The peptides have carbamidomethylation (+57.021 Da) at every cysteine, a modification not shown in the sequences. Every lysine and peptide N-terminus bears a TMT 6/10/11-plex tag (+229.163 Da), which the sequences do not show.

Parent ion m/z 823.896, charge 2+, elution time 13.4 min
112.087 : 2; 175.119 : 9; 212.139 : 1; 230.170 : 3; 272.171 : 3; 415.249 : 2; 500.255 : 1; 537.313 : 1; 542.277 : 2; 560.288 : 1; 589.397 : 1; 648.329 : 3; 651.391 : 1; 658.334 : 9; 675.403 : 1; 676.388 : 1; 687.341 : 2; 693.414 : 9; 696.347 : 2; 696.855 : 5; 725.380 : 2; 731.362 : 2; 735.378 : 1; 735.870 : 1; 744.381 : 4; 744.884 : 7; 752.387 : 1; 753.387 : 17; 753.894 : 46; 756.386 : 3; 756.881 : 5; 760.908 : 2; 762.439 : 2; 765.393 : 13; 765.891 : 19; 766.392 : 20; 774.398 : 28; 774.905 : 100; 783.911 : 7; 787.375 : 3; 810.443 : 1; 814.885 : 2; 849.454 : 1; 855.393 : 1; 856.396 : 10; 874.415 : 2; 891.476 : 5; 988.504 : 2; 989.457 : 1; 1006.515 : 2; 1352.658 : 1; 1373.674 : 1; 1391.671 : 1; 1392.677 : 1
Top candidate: GQQDES[Phospho]PPARPR
Estimated probability: 99%
Close rivals: none found
Mods: phosphorylation on S6 | Theoretical neutral mass: 1645.7776 Da | From protein: Pre-mRNA-splicing factor CWC22 homolog (cwc22, Q08C72) | Location: 869-880 | Precursor neutral mass: 1645.777 Da | Order not shown by the fragments: G1-Q2, Q3-D4, P7-R10
Peak annotations: 112.087 imm R-NH3 | 175.119 y1 | 230.170 tag ion | 272.171 y2 | 415.249 b2 | 658.334 b4 | 676.388 y6-NH3 | 693.414 y6 | 762.439 y7-H3PO4 | 774.905 precursor-H3PO4++ | 787.375 b5 | 814.885 precursor-H2O++ | 856.396 b6-H3PO4 | 891.476 y8-H3PO4 | 989.457 y8

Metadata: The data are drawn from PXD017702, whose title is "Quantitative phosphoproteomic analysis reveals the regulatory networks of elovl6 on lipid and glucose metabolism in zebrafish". The biological material was derived from Danio rerio. Recorded for this sample: material: liver; extract: IMAC phosphopeptide enrichment; tmt mix: wild type and elovl6 knockout livers. enzyme=trypsin. Acquisition details: instrument Q Exactive Plus, fragmentation HCD.